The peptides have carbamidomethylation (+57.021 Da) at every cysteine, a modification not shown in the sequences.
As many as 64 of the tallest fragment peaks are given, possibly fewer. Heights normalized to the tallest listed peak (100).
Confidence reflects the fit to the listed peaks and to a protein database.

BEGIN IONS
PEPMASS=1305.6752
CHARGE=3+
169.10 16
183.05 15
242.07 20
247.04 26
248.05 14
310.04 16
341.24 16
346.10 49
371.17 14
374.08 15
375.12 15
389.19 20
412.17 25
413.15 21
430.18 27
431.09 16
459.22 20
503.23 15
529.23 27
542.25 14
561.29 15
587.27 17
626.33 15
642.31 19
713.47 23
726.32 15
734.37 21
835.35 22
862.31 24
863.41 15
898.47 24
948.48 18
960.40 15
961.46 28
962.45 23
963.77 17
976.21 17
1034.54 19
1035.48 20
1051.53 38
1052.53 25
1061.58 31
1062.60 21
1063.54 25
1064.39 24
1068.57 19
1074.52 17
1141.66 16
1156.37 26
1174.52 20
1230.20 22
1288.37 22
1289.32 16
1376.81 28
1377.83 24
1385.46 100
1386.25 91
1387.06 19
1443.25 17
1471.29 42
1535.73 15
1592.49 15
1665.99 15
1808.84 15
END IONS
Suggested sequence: no reliable match
Precursor neutral mass: 3914.004 Da

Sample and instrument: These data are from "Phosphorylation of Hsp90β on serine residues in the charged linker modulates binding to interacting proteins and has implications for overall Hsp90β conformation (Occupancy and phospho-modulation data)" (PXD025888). The sample was taken from Homo sapiens. Acquired on Orbitrap Fusion. Fragment masses are of low resolution, good to about 0.5 m/z.